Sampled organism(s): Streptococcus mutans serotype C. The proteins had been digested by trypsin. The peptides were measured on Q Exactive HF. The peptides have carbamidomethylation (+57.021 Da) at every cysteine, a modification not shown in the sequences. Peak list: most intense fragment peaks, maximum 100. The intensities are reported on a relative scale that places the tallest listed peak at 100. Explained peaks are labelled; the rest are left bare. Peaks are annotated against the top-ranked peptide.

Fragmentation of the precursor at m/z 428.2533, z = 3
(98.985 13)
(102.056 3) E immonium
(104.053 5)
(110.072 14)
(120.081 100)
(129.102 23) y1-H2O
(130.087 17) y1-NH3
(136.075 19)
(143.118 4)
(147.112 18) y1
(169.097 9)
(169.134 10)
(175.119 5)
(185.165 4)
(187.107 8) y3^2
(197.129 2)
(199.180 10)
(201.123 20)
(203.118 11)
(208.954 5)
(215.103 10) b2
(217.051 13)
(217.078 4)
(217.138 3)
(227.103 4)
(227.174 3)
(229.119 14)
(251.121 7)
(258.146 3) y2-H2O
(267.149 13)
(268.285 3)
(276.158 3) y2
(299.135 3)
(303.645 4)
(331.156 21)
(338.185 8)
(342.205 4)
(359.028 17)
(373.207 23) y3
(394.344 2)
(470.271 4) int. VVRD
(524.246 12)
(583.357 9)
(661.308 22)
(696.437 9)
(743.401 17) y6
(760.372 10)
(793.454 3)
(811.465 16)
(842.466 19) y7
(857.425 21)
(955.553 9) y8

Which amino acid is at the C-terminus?
K = lysine.

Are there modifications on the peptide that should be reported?
No, none.

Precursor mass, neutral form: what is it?
Take the m/z, subtract 1.00728, multiply what remains by 3, and you get 1281.738 Da.

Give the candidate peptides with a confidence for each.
{"VDLLVVRDPEK": "90%"}
Probably co-isolated: FFMPVHGEYR (3+), giving 175.12 -> y1 | 524.25 -> y4 | 661.31 -> y5 | 760.37 -> y6 | 857.43 -> y7